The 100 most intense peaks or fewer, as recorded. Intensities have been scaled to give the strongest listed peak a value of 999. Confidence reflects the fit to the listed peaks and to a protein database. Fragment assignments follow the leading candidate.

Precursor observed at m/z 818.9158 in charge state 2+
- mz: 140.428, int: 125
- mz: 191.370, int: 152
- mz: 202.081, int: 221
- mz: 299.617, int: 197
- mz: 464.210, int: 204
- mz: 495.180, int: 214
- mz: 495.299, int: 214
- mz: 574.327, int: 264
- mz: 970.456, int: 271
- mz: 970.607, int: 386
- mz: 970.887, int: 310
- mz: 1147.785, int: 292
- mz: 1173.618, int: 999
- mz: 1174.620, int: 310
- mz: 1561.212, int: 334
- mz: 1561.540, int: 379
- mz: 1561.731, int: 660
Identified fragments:
  202.081 b_2
  464.210 b_4
  574.327 y_5
  1173.618 y_11
  1174.620 y_11 iso1
Best candidate: SNYVNGSELVSIAQR, 0.60; something else, 0.40

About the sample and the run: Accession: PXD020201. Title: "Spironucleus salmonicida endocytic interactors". Sample: Spironucleus salmonicida. The study looks at the endocytic system of Giardia lamblia and related metamonads, including clathrin heavy chain (CHC) and light chain across lineages. For Spironucleus salmonicida, HA-tagged CHC interactors were identified by native (non-cross-linked) co-immunoprecipitation, with co-IPs from non-transgenic wild-type parasites as controls. The sample: extract: native anti-HA co-immunoprecipitation eluate. Proteins were proteolysed with trypsin. Instrument | Orbitrap Fusion Lumos.